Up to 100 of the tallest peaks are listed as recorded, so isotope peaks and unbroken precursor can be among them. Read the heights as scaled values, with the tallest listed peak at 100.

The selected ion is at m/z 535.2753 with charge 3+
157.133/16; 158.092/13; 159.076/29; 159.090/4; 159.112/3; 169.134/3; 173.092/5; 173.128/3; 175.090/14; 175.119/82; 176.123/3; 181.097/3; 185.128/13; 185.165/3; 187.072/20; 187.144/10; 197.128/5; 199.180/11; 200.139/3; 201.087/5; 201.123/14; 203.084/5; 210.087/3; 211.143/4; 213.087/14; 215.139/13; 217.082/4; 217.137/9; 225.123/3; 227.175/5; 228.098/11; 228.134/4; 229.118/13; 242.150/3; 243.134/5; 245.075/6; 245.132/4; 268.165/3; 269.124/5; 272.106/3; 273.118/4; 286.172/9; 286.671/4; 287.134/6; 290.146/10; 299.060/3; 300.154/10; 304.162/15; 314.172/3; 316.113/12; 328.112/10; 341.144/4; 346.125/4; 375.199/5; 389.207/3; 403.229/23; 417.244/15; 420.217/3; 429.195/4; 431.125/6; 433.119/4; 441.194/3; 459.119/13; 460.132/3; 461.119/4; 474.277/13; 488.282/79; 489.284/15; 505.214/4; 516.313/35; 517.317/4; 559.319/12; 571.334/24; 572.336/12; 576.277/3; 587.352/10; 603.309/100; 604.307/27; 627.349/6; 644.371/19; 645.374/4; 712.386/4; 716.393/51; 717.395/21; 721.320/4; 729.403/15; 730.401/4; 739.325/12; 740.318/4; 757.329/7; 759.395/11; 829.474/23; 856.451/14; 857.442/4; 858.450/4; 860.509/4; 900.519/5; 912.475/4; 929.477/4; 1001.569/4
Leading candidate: GSTIDETALLDALER (0.99)
Formula: C67H114N18O27 | Monoisotopic mass: 1602.8101 Da | Error: -3.7 ppm | Share of listed intensity explained: 45% | Bonds covered: 9 of 14 | Protein's organism: Ruegeria pomeroyi | Order not shown by the fragments: G1-E6
Marked peaks:
603.309,y5+
175.119,y1+
488.282,y4+
716.393,y6+
604.307,y5+ 13C
829.474,y7+
717.395,y6+ 13C
304.162,y2+
489.284,y4+ 13C
417.244,y3+
158.092,y1-NH3+
228.098,b3-H2O+
300.154,internal LDA
328.112,internal DET-H2O
757.329,b8-H2O+
287.134,y2-NH3+
900.519,y8+
346.125,internal DET
1001.569,y9+
429.195,internal DALE
314.172,internal ALE
176.123,y1+ 13C

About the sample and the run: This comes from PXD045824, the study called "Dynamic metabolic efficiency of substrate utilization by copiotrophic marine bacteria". The study covers Alteromonas macleodii and Ruegeria pomeroyi DSS-3. Recorded for this sample: strain: DSS-3; material: cells; medium: acetate. Digestion enzyme: trypsin. Analysis was carried out on Orbitrap Fusion.